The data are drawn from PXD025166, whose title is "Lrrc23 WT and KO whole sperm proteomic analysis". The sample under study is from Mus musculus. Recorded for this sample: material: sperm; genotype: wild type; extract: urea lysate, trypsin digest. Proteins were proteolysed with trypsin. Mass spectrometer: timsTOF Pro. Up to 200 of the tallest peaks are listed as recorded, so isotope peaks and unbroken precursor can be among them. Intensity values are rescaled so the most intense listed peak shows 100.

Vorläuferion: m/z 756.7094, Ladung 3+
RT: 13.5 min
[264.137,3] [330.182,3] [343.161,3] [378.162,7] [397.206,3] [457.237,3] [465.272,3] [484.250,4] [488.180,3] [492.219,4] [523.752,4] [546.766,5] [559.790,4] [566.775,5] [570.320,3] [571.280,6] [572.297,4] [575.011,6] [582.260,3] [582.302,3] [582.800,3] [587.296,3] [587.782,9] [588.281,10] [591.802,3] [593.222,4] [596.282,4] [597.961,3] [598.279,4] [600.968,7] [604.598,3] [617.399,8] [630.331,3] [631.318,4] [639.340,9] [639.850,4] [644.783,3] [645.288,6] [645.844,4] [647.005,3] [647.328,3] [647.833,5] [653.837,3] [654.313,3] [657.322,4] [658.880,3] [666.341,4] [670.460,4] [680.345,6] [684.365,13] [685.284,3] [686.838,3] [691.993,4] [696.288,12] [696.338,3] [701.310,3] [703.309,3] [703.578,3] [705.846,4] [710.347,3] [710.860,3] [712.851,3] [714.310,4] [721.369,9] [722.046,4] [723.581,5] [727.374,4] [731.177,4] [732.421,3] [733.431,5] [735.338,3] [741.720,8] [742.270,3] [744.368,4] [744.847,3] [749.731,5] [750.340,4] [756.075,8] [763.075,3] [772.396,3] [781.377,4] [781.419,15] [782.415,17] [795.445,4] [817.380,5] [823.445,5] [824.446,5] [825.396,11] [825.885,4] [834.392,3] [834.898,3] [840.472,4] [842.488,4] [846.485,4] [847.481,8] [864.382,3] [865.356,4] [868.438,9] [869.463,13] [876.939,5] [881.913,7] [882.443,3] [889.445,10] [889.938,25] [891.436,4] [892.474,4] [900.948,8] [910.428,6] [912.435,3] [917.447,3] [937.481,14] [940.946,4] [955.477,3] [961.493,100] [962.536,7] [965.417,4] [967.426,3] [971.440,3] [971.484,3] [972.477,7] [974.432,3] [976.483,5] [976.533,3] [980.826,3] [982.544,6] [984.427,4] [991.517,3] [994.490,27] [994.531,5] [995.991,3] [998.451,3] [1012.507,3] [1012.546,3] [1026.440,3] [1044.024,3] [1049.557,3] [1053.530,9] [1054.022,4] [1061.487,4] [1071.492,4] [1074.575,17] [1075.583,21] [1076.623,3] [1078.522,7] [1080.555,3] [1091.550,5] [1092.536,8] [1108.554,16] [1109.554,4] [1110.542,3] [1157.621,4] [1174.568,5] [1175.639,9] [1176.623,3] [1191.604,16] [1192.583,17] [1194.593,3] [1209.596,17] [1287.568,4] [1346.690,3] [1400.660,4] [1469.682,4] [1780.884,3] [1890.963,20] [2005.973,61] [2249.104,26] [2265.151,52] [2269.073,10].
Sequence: YVDISENHITDISPLNSLTH
Confidence in the match: 0.80
Could also be: none close
Precursor neutral mass: 2267.106 Da
Fragment ions: b3 378.162, y4 457.237, y5 571.280, y12-NH3 2+ 647.328, y12-NH3 2+ iso1 647.833, y6-H2O 666.341, y6 684.365, b13-H2O 2+ 735.338, b13 2+ 744.368, y14-H2O 2+ 772.396, y7 781.419, y8 868.438, y16 2+ 889.445, y17-NH3 2+ 937.481, b17-H2O 2+ 940.946, y18-H2O 2+ 994.490, y19-H2O 2+ 1044.024, b9 1071.492, b11 1287.568, b12 1400.660, b13-H2O 1469.682, y17 1890.963, y18 2005.973